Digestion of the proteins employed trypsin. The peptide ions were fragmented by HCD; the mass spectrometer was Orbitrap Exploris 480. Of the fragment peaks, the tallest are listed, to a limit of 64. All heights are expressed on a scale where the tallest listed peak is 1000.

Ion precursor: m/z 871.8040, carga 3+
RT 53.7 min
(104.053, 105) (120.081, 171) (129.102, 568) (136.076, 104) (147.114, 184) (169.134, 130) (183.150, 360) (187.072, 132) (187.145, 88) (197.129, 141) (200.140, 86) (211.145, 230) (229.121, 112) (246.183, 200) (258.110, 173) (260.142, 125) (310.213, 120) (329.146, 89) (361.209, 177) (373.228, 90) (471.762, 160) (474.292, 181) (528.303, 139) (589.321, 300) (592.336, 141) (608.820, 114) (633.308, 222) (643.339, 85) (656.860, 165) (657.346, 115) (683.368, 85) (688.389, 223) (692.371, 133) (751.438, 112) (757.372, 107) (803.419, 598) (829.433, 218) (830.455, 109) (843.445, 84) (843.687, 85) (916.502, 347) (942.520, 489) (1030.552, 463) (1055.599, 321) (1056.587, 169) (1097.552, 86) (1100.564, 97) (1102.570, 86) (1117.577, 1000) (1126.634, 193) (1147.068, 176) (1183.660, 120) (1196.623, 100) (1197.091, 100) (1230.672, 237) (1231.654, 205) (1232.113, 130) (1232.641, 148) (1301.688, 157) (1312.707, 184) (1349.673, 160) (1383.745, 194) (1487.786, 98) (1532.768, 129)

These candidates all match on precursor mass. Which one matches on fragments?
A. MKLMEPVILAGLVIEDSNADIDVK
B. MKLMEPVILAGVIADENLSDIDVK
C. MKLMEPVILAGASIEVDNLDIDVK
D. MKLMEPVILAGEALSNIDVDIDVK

It is D, MKLMEPVILAGEALSNIDVDIDVK. The b and y ions that match come to 17 for A, 17 for B, 18 for C and 27 for D.

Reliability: 99%
Fragment ions:
  1117.577 y10
  803.419 y7
  129.102 y1-H2O
  942.520 b8
  1030.552 y9
  916.502 y8
  1055.599 b9
  589.321 y5
  1230.672 y11
  688.389 y6
  633.308 b5
  829.433 b7
  246.183 y2
  1383.745 b13
  1126.634 b10
  147.114 y1
  1312.707 b12
  474.292 y4
  361.209 y3
  258.110 AGE internal
  656.860 b12(2+)
  471.762 b8(2+)
  1301.688 y12
  592.336 b11(2+)
  197.129 PV internal
  528.303 b9(2+)
  692.371 b13(2+)
  187.072 GE internal
  169.134 PV-CO internal
  260.142 b2
  310.213 PVI internal
  1183.660 b11
  229.121 ID internal
  104.053 imm M
  1100.564 y10-NH3
  373.228 b3
  329.146 AGEA internal
  683.368 b13-H2O(2+)